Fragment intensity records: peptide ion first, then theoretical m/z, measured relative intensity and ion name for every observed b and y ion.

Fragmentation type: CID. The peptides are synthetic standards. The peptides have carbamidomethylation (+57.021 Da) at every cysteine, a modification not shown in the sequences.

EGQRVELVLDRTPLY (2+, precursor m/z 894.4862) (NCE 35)
392.218 ... 4 [y3+]
471.231 ... 4 [b4+]
493.266 ... 2 [y4+]
570.299 ... 4 [b5+]
648.357 ... 15 [b11++]
649.367 ... 69 [y5+]
698.881 ... 5 [b12++]
699.342 ... 18 [b6+]
737.425 ... 2 [y12++]
747.407 ... 5 [b13++]
764.394 ... 7 [y6+]
801.454 ... 2 [y13++]
803.949 ... 34 [b14++]
812.426 ... 17 [b7+]
829.965 ... 100 [y14++]
877.478 ... 15 [y7+]
911.495 ... 6 [b8+]
976.546 ... 9 [y8+]
1024.579 ... 6 [b9+]
1089.630 ... 19 [y9+]
1139.605 ... 62 [b10+]
1218.673 ... 7 [y10+]
1317.741 ... 6 [y11+]

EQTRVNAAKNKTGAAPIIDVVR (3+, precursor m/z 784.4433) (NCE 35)
373.256 ... 15 [y3+]
441.774 ... 1 [y8++]
488.283 ... 4 [y4+]
499.773 ... 3 [b9++]
515.257 ... 4 [b4+]
556.794 ... 20 [b10++]
601.367 ... 4 [y5+]
614.326 ... 4 [b5+]
620.841 ... 63 [b11++]
671.365 ... 22 [b12++]
677.396 ... 12 [y13++]
699.876 ... 15 [b13++]
714.451 ... 3 [y6+]
728.369 ... 7 [b6+]
735.395 ... 21 [b14++]
741.444 ... 26 [y14++]
770.913 ... 69 [b15++]
776.962 ... 1 [y15++]
799.406 ... 8 [b7+]
811.504 ... 100 [y7+]
812.481 ... 31 [y16++]
819.440 ... 1 [b16++]
869.502 ... 5 [y17++]
870.443 ... 32 [b8+]
875.982 ... 5 [b17++]
882.541 ... 34 [y8+]
919.036 ... 3 [y18++]
932.524 ... 4 [b18++]
953.578 ... 19 [y9+]
990.037 ... 31 [b19++]
998.538 ... 43 [b9+]
1010.599 ... 84 [y10+]
1039.571 ... 5 [b20++]
1047.611 ... 2 [y20++]
1089.105 ... 9 [b21++]
1111.647 ... 92 [y11+]
1112.581 ... 50 [b10+]
1239.742 ... 9 [y12+]
1240.676 ... 6 [b11+]
1353.785 ... 4 [y13+]

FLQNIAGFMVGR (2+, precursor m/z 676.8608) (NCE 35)
232.140 ... 10 [y2+]
261.160 ... 4 [b2+]
331.209 ... 9 [y3+]
369.192 ... 1 [y7++]
389.218 ... 11 [b3+]
462.249 ... 27 [y4+]
482.755 ... 2 [y9++]
503.261 ... 10 [b4+]
546.785 ... 31 [y10++]
603.327 ... 7 [y11++]
609.318 ... 16 [y5+]
616.345 ... 46 [b5+]
666.339 ... 34 [y6+]
687.382 ... 9 [b6+]
737.376 ... 100 [y7+]
744.404 ... 4 [b7+]
850.460 ... 10 [y8+]
891.472 ... 13 [b8+]
964.503 ... 19 [y9+]
1022.513 ... 8 [b9+]
1092.562 ... 10 [y10+]
1121.581 ... 15 [b10+]
1178.603 ... 3 [b11+]

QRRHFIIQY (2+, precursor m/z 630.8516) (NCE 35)
182.081 ... 1 [y1+]
285.167 ... 9 [b2+]
289.667 ... 1 [b4++]
310.140 ... 7 [y2+]
363.201 ... 6 [b5++]
419.743 ... 10 [b6++]
423.224 ... 7 [y3+]
441.268 ... 13 [b3+]
476.285 ... 25 [b7++]
488.772 ... 1 [y7++]
536.308 ... 3 [y4+]
540.315 ... 100 [b8++]
566.822 ... 7 [y8++]
578.327 ... 4 [b4+]
683.376 ... 4 [y5+]
725.395 ... 1 [b5+]
820.435 ... 16 [y6+]
838.479 ... 3 [b6+]
951.564 ... 1 [b7+]
976.536 ... 10 [y7+]
1079.622 ... 3 [b8+]

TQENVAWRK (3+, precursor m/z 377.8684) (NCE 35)
230.114 ... 11 [b2+]
245.150 ... 1 [y3++]
280.669 ... 3 [y4++]
303.214 ... 1 [y2+]
359.156 ... 9 [b3+]
387.224 ... 4 [y6++]
451.746 ... 100 [y7++]
473.199 ... 4 [b4+]
489.293 ... 11 [y3+]
493.246 ... 2 [b8++]
515.775 ... 28 [y8++]
560.330 ... 5 [y4+]
572.267 ... 5 [b5+]

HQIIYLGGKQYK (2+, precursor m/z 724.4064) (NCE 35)
266.125 ... 27 [b2+]
310.176 ... 7 [y2+]
379.209 ... 21 [b3+]
438.235 ... 6 [y3+]
492.293 ... 22 [b4+]
535.306 ... 3 [y9++]
566.330 ... 3 [y4+]
569.822 ... 4 [b10++]
591.848 ... 1 [y10++]
623.351 ... 9 [y5+]
651.354 ... 21 [b11++]
655.356 ... 61 [b5+]
680.373 ... 49 [y6+]
768.440 ... 31 [b6+]
793.457 ... 27 [y7+]
825.462 ... 9 [b7+]
882.483 ... 6 [b8+]
956.520 ... 57 [y8+]
1010.578 ... 15 [b9+]
1069.604 ... 69 [y9+]
1138.637 ... 7 [b10+]
1182.688 ... 100 [y10+]
1301.700 ... 4 [b11+]
1310.747 ... 13 [y11+]

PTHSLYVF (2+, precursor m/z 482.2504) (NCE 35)
166.086 ... 56 [y1+]
265.155 ... 35 [y2+]
336.167 ... 7 [b3+]
350.177 ... 13 [b6++]
383.200 ... 2 [y6++]
399.711 ... 66 [b7++]
423.199 ... 4 [b4+]
428.218 ... 9 [y3+]
433.724 ... 3 [y7++]
536.283 ... 15 [b5+]
541.302 ... 1 [y4+]
628.334 ... 1 [y5+]
699.346 ... 75 [b6+]
798.414 ... 100 [b7+]

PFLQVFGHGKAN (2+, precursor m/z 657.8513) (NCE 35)
245.128 ... 5 [b2+]
358.213 ... 9 [b3+]
389.214 ... 11 [y4+]
415.219 ... 2 [y8++]
463.748 ... 2 [b8++]
486.271 ... 13 [b4+]
526.273 ... 11 [y5+]
535.791 ... 16 [y10++]
556.306 ... 37 [b10++]
583.295 ... 32 [y6+]
585.340 ... 22 [b5+]
591.825 ... 100 [b11++]
609.325 ... 12 [y11++]
730.363 ... 21 [y7+]
732.408 ... 8 [b6+]
789.429 ... 3 [b7+]
829.432 ... 13 [y8+]
926.488 ... 6 [b8+]
957.490 ... 8 [y9+]
983.510 ... 4 [b9+]
1070.574 ... 11 [y10+]
1111.605 ... 7 [b10+]
1182.642 ... 1 [b11+]

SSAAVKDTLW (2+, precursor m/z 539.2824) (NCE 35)
175.071 ... 3 [b2+]
205.097 ... 46 [y1+]
246.108 ... 5 [b3+]
317.146 ... 7 [b4+]
318.181 ... 6 [y2+]
330.172 ... 2 [b7++]
331.679 ... 1 [y5++]
380.695 ... 3 [b8++]
381.213 ... 2 [y6++]
416.214 ... 16 [b5+]
419.229 ... 2 [y3+]
437.237 ... 6 [b9++]
452.250 ... 7 [y8++]
495.766 ... 6 [y9++]
659.336 ... 1 [b7+]
662.351 ... 26 [y5+]
760.384 ... 6 [b8+]
761.419 ... 20 [y6+]
832.456 ... 10 [y7+]
873.468 ... 100 [b9+]
903.493 ... 9 [y8+]